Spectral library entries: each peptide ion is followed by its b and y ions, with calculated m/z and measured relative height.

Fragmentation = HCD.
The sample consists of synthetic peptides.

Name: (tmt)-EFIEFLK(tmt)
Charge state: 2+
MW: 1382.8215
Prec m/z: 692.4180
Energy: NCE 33
ProductMz | height (%) | Ion
--- | --- | ---
359.21 | 100 | b1
376.28 | 81 | y1
489.36 | 42 | y2
506.28 | 75 | b2
619.37 | 62 | b3
636.43 | 70 | y3
748.41 | 73 | b4
765.47 | 68 | y4
878.55 | 37 | y5
895.48 | 41 | b5
1008.56 | 31 | b6
1025.62 | 47 | y6

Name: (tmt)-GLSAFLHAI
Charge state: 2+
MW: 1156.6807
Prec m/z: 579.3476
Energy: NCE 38
ProductMz | height (%) | Ion
--- | --- | ---
132.10 | 2 | y1
203.14 | 3 | y2
287.19 | 2 | b1
340.20 | 17 | y3
400.28 | 5 | b2
453.28 | 2 | y4
478.28 | 18 | b7^2
487.31 | 7 | b3
513.80 | 4 | b8^2
558.34 | 45 | b4
705.41 | 100 | b5
818.50 | 92 | b6

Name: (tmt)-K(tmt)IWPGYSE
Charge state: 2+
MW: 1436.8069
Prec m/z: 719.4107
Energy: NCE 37
ProductMz | height (%) | Ion
--- | --- | ---
148.06 | 9 | y1
235.09 | 25 | y2
398.16 | 6 | y3
455.18 | 1 | y4
492.33 | 8 | b4^2
520.84 | 100 | b5^2
552.23 | 49 | y5
587.43 | 58 | b1
602.37 | 40 | b6^2
645.88 | 23 | b7^2
700.51 | 44 | b2
738.31 | 12 | y6
886.59 | 35 | b3
1040.67 | 10 | b5
1203.73 | 3 | b6

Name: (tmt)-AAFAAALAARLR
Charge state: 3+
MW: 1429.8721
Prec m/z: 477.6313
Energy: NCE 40
ProductMz | height (%) | Ion
--- | --- | ---
175.12 | 47 | y1
258.17 | 3 | y4^2
288.20 | 12 | y2
293.69 | 6 | y5^2
301.21 | 16 | b1
350.23 | 12 | y6^2
372.24 | 45 | b2
385.75 | 13 | y7^2
421.27 | 8 | y8^2
444.30 | 3 | y3
456.79 | 10 | y9^2
515.34 | 12 | y4
519.31 | 71 | b3
530.32 | 11 | y10^2
565.84 | 17 | y11^2
572.35 | 17 | b10^2
586.38 | 24 | y5
590.35 | 100 | b4
628.89 | 3 | b11^2
661.39 | 82 | b5
699.46 | 12 | y6
732.42 | 48 | b6
770.50 | 14 | y7
841.54 | 10 | y8
845.51 | 3 | b7
912.57 | 9 | y9

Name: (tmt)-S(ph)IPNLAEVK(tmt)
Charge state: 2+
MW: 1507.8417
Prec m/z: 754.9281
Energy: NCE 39
ProductMz | height (%) | Ion
--- | --- | ---
376.28 | 90 | y1
397.17 | 65 | b1
475.34 | 64 | y2
500.31 | 6 | y7^2
510.25 | 3 | b2
556.85 | 2 | y8^2
604.39 | 38 | y3
675.42 | 45 | y4
721.35 | 4 | b4
788.51 | 19 | y5
834.43 | 3 | b5
902.55 | 12 | y6
905.47 | 2 | b6
999.60 | 100 | y7
1034.51 | 1 | b7
1112.69 | 8 | y8

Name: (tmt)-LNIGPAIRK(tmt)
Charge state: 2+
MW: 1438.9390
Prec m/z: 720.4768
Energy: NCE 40
ProductMz | height (%) | Ion
--- | --- | ---
343.25 | 61 | b1
376.28 | 87 | y1
457.30 | 100 | b2
532.84 | 8 | b8^2
549.35 | 4 | y8^2
570.38 | 28 | b3
627.40 | 35 | b4
795.49 | 26 | b6
813.55 | 19 | y5
870.57 | 46 | y6
908.58 | 14 | b7
983.66 | 19 | y7
1064.68 | 10 | b8
1097.70 | 51 | y8

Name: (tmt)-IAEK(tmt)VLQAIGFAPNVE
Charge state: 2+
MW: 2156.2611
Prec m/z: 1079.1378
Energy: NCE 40
ProductMz | height (%) | Ion
--- | --- | ---
148.06 | 5 | y1
247.13 | 8 | y2
343.25 | 22 | b1
361.17 | 4 | y3
414.29 | 11 | b2
458.22 | 27 | y4
529.26 | 3 | y5
543.33 | 15 | b3
656.42 | 100 | b8^2
712.97 | 25 | b9^2
741.48 | 58 | b10^2
815.01 | 8 | b11^2
850.53 | 3 | b12^2
900.59 | 29 | b4
999.66 | 20 | b5
1112.74 | 15 | b6
1240.80 | 19 | b7
1311.84 | 11 | b8
1424.92 | 3 | b9
1481.95 | 3 | b10

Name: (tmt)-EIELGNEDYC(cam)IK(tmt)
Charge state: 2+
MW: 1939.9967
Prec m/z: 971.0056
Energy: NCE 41
ProductMz | height (%) | Ion
--- | --- | ---
359.21 | 100 | b1
376.28 | 40 | y1
472.30 | 37 | b2
489.36 | 16 | y2
601.34 | 74 | b3
649.39 | 14 | y3
714.42 | 17 | b4
771.45 | 11 | b5
812.45 | 17 | y4
885.49 | 8 | b6
927.48 | 5 | y5
1014.53 | 5 | b7
1056.52 | 2 | y6
1129.56 | 16 | b8
1170.57 | 2 | y7
1227.59 | 3 | y8
1292.62 | 2 | b9
1340.67 | 2 | y9
1452.65 | 1 | b10